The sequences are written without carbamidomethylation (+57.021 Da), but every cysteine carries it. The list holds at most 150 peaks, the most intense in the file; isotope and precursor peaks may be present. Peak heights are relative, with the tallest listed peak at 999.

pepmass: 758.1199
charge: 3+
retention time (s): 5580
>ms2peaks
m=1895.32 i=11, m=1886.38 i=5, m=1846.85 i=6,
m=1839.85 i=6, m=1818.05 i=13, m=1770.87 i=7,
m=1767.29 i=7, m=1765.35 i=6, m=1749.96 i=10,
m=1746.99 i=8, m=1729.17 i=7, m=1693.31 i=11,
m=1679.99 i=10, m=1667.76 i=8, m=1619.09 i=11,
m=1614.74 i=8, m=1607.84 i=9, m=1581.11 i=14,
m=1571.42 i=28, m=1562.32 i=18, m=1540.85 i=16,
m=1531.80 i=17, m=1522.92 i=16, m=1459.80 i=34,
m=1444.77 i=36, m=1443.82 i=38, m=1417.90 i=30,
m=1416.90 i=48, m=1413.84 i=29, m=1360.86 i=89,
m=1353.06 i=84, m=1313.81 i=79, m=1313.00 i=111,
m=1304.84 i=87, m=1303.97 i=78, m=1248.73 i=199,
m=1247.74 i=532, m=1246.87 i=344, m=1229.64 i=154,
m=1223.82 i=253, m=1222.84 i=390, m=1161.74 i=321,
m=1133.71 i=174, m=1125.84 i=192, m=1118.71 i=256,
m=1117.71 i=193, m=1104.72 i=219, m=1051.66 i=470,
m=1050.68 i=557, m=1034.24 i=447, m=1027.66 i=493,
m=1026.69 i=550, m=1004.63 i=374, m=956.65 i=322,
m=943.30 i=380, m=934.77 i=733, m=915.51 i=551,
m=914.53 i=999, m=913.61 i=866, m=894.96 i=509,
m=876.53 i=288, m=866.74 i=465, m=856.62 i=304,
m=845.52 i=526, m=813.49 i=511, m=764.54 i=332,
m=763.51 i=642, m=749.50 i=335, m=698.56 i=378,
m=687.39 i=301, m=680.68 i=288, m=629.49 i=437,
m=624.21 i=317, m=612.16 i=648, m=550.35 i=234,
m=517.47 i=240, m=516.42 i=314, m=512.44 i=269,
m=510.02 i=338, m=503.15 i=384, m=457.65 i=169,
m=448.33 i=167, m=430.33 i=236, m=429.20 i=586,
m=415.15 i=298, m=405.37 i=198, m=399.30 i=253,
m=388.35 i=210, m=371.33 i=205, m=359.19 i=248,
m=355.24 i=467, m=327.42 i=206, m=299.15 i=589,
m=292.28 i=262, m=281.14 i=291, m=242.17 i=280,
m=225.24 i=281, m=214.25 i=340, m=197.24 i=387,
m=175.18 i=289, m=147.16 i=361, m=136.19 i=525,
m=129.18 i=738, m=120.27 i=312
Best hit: YKLPPGPSPLPVIGNLLQLQK
Reliability: 0.99
Other candidates: none found
Modifications: none; Molecular formula: C108H178N26O27; Precursor error: +1.1 ppm; Bond coverage: 11 of 20; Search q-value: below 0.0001; Observed mass: 2271.338 Da
Peak assignments: y1-H2O 129.18; Y immonium 136.19; y1 147.16; b2 292.28; y3-NH3 371.33; y3 388.35; b3 405.37; y8++ 457.65; y4 516.42; y11++ 612.16; b12++ 624.21; y5 629.49; b13++ 680.68; y7 856.62; y8 913.61; y18++ 934.77; b18++ 943.30; y9 1026.69; b10 1050.68; b10 M+1 1051.66; y10 1125.84; y11 1222.84; y11 M+1 1223.82; b12 1246.87; b14 1416.90; b14 M+1 1417.90

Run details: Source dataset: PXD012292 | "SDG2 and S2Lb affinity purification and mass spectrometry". The material is from Arabidopsis thaliana. Experimental condition: material: seedlings; time: 10 days old. For digestion, trypsin was used. Instrument used: Orbitrap Fusion. MS2 resolution: low (0.5 m/z tolerance).